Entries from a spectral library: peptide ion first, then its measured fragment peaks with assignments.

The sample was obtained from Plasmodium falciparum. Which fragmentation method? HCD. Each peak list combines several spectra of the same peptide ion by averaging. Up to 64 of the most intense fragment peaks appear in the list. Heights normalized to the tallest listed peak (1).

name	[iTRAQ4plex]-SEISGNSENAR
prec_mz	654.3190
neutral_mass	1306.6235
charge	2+
#mass/charge	Rel. Int.	assignment
145.1086	0.18	whole tag
158.0921	0.06	y1-NH3
173.5132	0.11
175.1189	0.27	y1
212.0656	0.04
232.1411	0.20	b1
333.1894	0.16	a2
343.1731	0.13	b2-H2O
360.2002	0.19	y3
361.1844	0.65	b2
446.2731	0.08	a3
474.2695	0.33	b3
543.2903	0.09	b4-H2O
561.3014	0.15	b4
576.2745	0.08	y5
645.3152	0.23	prec-H2O++
645.8108	0.26	prec-NH3++
704.3708	0.05
747.3389	0.33	y7
816.3554	0.05	y8-H2O
817.3519	0.05	y8-NH3
834.3711	1.00	y8
947.4542	0.48	y9
1076.4949	0.31	y10
1163.5282	0.99
Match probability: 0.99

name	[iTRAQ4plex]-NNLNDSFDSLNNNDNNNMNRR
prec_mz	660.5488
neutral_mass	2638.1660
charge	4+
#mass/charge	Rel. Int.	assignment
110.0710	0.45
129.1020	0.10
130.0498	0.09
136.0755	0.29
145.1080	0.23	whole tag
167.0450	0.10
173.1289	0.30	internal SL-CO
175.0710	0.13	internal DS-CO
175.1187	0.47	y1
184.0722	0.21
185.0554	0.13	internal DS-H2O
195.0396	0.10
201.1231	0.10	internal SL
202.0821	0.09	internal ND-CO
203.0660	0.16	internal DS
207.1136	0.22	internal SF-CO
212.0672	0.25
228.1341	0.14	internal NL
228.1822	0.11
229.0939	0.26	internal NN
230.0769	0.20	internal ND
235.1074	0.12	internal SF
259.1525	0.36	b1
263.1036	0.22	internal FD
270.1442	0.09
291.2163	0.42
298.1397	0.09
309.0826	0.10
332.1240	0.11	internal DSF-H2O
345.1999	0.09	a2
350.1341	0.13	internal DSF
358.1786	0.12
373.1965	1.00	b2
428.2362	0.18	y3-NH3
451.2067	0.12	y7-NH3++
458.2860	0.41	a3
459.7211	0.96	y7++
487.2826	0.12
517.2332	0.12	y8++
559.2762	0.13	y4-NH3
565.7424	0.11	y9-NH3++
574.2566	0.17	y9++
600.3246	0.56	b4
622.7635	0.12	y10-NH3++
631.2764	0.34	y10++
671.2701	0.09
673.3206	0.14	y5-NH3
679.7864	0.34	y11-NH3++
688.2999	0.91	y11++
693.7813	0.12
698.3233	0.12	b5-NH3
715.3519	0.82	b5
744.8418	0.30	y12++
767.3437	0.11
779.8459	0.17	y13-NH3++
784.3731	0.46	b6-H2O
787.3601	0.12	y6-NH3
788.3584	0.90	y13++
803.3856	0.14
836.8656	0.11	y14-H2O++
837.3620	0.26	y14-NH3++
845.8718	0.69	y14++
901.4043	0.15	y7-NH3
919.4064	0.18	y15++
Match probability: 0.99

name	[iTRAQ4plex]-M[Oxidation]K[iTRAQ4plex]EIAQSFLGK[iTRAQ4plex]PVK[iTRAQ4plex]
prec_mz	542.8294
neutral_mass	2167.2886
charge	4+
#mass/charge	Rel. Int.	assignment
145.1091	0.15	whole tag
291.2150	0.40	y1
301.1995	0.22
315.1967	0.24
330.2258	0.04
347.1956	0.09	b3++
357.7413	0.11
371.7387	0.10
388.2681	0.12
390.2835	0.10	y2
402.2460	0.04
403.7376	0.06	b4++
404.2999	0.10
407.2584	0.08
408.7809	0.18	y5++
415.7703	0.06
439.2559	0.05	b5++
443.3103	0.05	internal LGK[iTRAQ4plex]
457.2892	0.06
465.3229	0.22	y6++
471.2866	0.16
487.3362	0.56	y3
503.2865	0.12	b6++
505.7955	0.08
514.8032	0.06
515.2954	0.07
520.2983	0.05
522.3214	0.07
522.5754	0.16
522.8250	0.13
526.3291	0.08
526.5795	0.14
526.8301	1.00	prec-CH4SO++++
527.0807	0.89	prec-CH4SO++++ iso1
537.7907	0.06
538.3288	0.08	prec-H2O++++
538.5740	0.09	prec-NH3++++
538.8199	0.05	prec-NH3++++ iso1
538.8613	0.16	y7++
539.9944	0.08
546.8038	0.06	b7++
548.3556	0.05
561.3255	0.08	b11+++
582.3737	0.39	y8++
590.3688	0.07
626.3890	0.06	y13+++
629.3853	0.05	b3-CH4SO
637.3989	0.04	y9-H2O++
637.8909	0.14	y9-NH3++
645.3988	0.06
646.4047	0.07	y9++
648.3951	0.04
654.0703	0.20
675.4036	0.10
677.4094	0.06
681.9208	0.15	y10++
698.3714	0.05
700.3747	0.22
813.4584	0.04
816.5557	0.07	y5
856.4495	0.09
884.4954	0.04
941.5640	0.05	b6-CH4SO
943.4829	0.05
Match probability: 0.99

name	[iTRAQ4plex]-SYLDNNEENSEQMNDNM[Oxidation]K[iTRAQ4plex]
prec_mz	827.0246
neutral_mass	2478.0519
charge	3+
#mass/charge	Rel. Int.	assignment
102.0548	0.33	imm E
199.0709	0.17	internal SE-H2O
202.0814	0.17	internal NS
217.0812	0.16	internal SE
244.0924	0.11	internal NE
291.2137	0.69	y1
313.1130	0.12
395.2039	0.26	b2
426.2002	0.15
438.2477	0.19	y2
480.2939	0.15	a3
490.7230	0.25
508.2876	0.76	b3
511.7281	0.22	y7-H2O++
512.2204	0.18	y7-NH3++
536.2954	0.23
552.2901	0.33	y3
623.3134	0.87	b4
646.7763	0.28
647.2724	0.32
655.7824	0.43
667.3194	0.35	y4
717.3617	0.24	y5-CH4SO
728.9457	1.00
737.3555	0.60	b5
764.3361	0.13	y5-NH3
765.3647	0.29
766.3564	0.15
778.4328	0.49
781.3609	0.73	y5
848.4017	0.20	y6-CH4SO
851.3978	0.66	b6
912.4025	0.86	y6
980.4407	0.90	b7
1023.4357	0.35	y7-NH3
1024.4240	0.23	y7-NH3 iso1
1040.4578	0.46	y7
1092.4595	0.20	b8-NH3
1109.4839	0.91	b8
1169.5012	0.21	y8
1223.5160	0.43	b9
1256.5435	0.18	y9
1310.5677	0.13	b10
1439.5822	0.19
Match probability: 0.99